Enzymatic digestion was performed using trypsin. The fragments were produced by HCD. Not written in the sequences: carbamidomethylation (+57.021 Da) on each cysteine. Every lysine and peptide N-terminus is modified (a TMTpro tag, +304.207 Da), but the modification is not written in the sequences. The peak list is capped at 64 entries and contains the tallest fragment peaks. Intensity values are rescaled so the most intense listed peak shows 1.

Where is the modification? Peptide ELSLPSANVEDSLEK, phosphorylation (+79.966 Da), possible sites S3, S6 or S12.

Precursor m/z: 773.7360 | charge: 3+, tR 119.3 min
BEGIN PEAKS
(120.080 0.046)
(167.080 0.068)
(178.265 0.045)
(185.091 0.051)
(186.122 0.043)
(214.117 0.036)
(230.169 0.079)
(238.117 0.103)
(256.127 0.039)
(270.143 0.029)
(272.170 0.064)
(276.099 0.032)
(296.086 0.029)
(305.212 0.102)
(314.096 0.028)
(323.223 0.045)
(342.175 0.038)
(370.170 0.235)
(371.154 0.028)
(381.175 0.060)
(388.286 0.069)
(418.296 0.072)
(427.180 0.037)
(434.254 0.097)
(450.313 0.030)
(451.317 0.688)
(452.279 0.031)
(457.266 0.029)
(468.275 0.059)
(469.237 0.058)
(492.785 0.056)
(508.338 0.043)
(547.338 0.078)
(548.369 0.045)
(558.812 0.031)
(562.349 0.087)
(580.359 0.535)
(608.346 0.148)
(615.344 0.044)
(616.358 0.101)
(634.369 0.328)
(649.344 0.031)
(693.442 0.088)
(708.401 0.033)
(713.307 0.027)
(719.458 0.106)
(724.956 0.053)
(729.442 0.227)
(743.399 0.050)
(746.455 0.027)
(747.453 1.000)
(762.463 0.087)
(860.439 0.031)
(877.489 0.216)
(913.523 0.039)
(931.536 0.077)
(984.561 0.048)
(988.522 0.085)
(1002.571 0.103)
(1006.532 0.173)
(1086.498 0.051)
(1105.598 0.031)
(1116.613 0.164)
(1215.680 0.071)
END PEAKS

Agreement with b6 at 931.536, b7 at 1002.571 and b8 at 1116.613 is found for S12 but not for S6. S12, not S3, is consistent with b3 at 634.369, b4 at 747.453 and b8 at 1116.613. Site = S12; peptide = ELSLPSANVEDS[Phospho]LEK.

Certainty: confident
Peak labels: 167.08 internal-PS-H2O; 185.09 internal-PS; 186.12 internal-NV-CO; 214.12 internal-NV; 238.12 internal-PSA-H2O; 256.13 internal-PSA; 305.21 tag ion; 370.17 internal-PSAN; 434.25 b1; 451.32 y1; 469.24 internal-PSANV; 547.34 b2; 562.35 y2-H2O; 580.36 y2; 616.36 b3-H2O; 634.37 b3; 693.44 y3; 719.46 a4; 729.44 b4-H2O; 747.45 b4; 762.46 y4-H3PO4; 860.44 y4; 877.49 y5-H3PO4; 913.52 b6-H2O; 931.54 b6; 984.56 b7-H2O; 1002.57 b7; 1006.53 y6-H3PO4; 1086.50 y6-H2O; 1105.60 y7-H3PO4; 1116.61 b8; 1215.68 b9